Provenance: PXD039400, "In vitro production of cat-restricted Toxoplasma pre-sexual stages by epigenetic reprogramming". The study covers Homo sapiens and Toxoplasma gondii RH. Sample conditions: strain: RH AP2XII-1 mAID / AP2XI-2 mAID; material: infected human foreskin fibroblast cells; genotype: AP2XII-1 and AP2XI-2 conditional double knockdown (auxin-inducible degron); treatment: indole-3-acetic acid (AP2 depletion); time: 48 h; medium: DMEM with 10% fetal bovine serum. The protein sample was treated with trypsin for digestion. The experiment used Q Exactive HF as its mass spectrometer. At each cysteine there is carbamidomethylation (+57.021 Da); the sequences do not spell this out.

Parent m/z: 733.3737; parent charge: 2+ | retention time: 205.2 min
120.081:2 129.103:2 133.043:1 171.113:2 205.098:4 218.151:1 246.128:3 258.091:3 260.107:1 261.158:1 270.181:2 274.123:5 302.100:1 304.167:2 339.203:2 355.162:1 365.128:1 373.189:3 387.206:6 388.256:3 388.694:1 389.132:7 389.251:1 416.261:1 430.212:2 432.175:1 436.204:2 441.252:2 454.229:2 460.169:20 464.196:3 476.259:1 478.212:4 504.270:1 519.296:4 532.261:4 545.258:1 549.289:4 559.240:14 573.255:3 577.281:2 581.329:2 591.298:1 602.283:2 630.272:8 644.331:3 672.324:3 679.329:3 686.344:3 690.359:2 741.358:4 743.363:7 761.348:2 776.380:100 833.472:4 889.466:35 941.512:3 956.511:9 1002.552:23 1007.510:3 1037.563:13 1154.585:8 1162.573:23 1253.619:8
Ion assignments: 218.151: y2; 388.256: y4; 519.296: y5; 679.329: y6; 776.380: y7; 388.694: y7 2+; 889.466: y8; 1002.552: y9; 1162.573: y10; 205.098: b2; 304.167: b3; 464.196: b4; 577.281: b5; 690.359: b6; 129.103: y1-H2O; 436.204: a4; 549.289: a5; 171.113: int AV; 246.128: int CL-CO; 258.091: int PC; 260.107: int VC; 274.123: int CL; 373.189: int VCL; 387.206: int CLL; 389.132: int PCM; 430.212: int GVCL; 460.169: int PCMA; 559.240: int PCMAV; 630.272: int PCMAVA; 120.081: Imm-F; 133.043: Imm-C(cam)
Shortlist:
* FGVCLLPCMAVAK: 0.99
Modified residues: only the fixed ones
Share of listed intensity explained: 73%
Precursor neutral mass: 1464.733 Da